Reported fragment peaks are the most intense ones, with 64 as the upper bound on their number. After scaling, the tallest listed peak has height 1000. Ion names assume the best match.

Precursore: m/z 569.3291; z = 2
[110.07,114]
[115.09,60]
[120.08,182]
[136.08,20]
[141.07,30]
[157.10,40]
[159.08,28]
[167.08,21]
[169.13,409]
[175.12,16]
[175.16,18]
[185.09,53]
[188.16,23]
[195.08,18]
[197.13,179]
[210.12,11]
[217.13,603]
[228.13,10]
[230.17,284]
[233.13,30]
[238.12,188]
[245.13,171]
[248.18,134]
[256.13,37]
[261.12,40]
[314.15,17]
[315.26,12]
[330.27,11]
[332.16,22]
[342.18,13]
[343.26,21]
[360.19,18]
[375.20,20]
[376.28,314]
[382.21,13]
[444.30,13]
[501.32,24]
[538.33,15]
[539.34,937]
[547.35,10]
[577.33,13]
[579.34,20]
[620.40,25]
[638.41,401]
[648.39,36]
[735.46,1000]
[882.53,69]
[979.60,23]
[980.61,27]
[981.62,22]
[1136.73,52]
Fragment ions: [(376.28, "y1 +K(+229.16)"), (539.34, "y2 +Y"), (638.41, "y3 +V"), (735.46, "y4 +P"), (882.53, "y5 +F"), (159.08, "b2 +AS"), (256.13, "b3 +P"), (620.40, "y3-H2O"), (141.07, "b2-H2O"), (238.12, "b3-H2O"), (228.13, "a3"), (157.10, "int. SP-CO"), (167.08, "int. SP-H2O"), (169.13, "int. PV-CO"), (185.09, "int. SP"), (197.13, "int. PV"), (217.13, "int. PF-CO"), (245.13, "int. PF"), (314.15, "int. SPF-H2O"), (332.16, "int. SPF"), (342.18, "int. PFP"), (360.19, "int. PVY"), (120.08, "Imm-F"), (136.08, "Imm-Y"), (230.17, "intact tag")]
Suggested sequence: ASPFPVYK(+229.16)
Conf.: very high, 99%
Competing matches: nothing close
PTMs: a TMT 6/10/11-plex tag on K8; Precursor error: +0.3 ppm; From protein: Contactin-1 (Cntn1, P12960); Protein positions: 69-76; Protein's organism: Mus musculus; Precursor neutral mass: 1136.644 Da; Stretches of unproven order: A1-S2

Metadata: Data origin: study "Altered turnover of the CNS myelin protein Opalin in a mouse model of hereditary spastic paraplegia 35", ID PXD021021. The specimen is from Mus musculus. Conditions of this sample: material: brain myelin; mixed conditions: wild type and FA2H knockout at 6, 13 and 17 months. Digestion was done with trypsin. Measurements were performed with LTQ Orbitrap Velos as the instrument. Fragments with a clear isotope pattern were recalculated as singly charged ions.